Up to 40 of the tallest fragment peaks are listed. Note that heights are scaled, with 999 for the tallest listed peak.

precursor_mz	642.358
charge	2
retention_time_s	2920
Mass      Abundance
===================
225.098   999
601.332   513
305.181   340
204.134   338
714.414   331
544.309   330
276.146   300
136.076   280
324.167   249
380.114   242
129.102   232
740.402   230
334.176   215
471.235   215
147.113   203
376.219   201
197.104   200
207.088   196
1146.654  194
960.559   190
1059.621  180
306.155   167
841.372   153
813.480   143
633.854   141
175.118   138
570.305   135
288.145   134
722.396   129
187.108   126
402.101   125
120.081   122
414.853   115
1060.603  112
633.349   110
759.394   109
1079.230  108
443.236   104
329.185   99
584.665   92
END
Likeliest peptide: HSVFVLGPAATGK
Assignment confidence: 99%
Mods: none
Calculated monoisotopic mass: 1282.7034 Da
Protein match: Outer dynein arm heavy chain beta (PTSG_09910, F2UNH5)
Labelled peaks: {"120.081": "immonium F", "129.102": "y(1)-H2O", "147.113": "y(1)", "187.108": "y(2)-NH3", "197.104": "a(2)", "204.134": "y(2)", "207.088": "b(2)-H2O", "225.098": "b(2)", "305.181": "y(3)", "306.155": "b(3)-H2O", "324.167": "b(3)", "334.176": "internal SVF", "376.219": "y(4)", "471.235": "b(4)", "544.309": "y(6)", "570.305": "b(5)", "601.332": "y(7)", "633.349": "precursor-H2O²⁺", "633.854": "precursor-H2O²⁺+i", "714.414": "y(8)", "722.396": "b(7)-H2O", "740.402": "b(7)", "813.480": "y(9)", "960.559": "y(10)", "1059.621": "y(11)", "1146.654": "y(12)"}

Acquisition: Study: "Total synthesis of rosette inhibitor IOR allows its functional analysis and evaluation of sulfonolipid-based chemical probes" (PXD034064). Proteins were proteolysed with trypsin.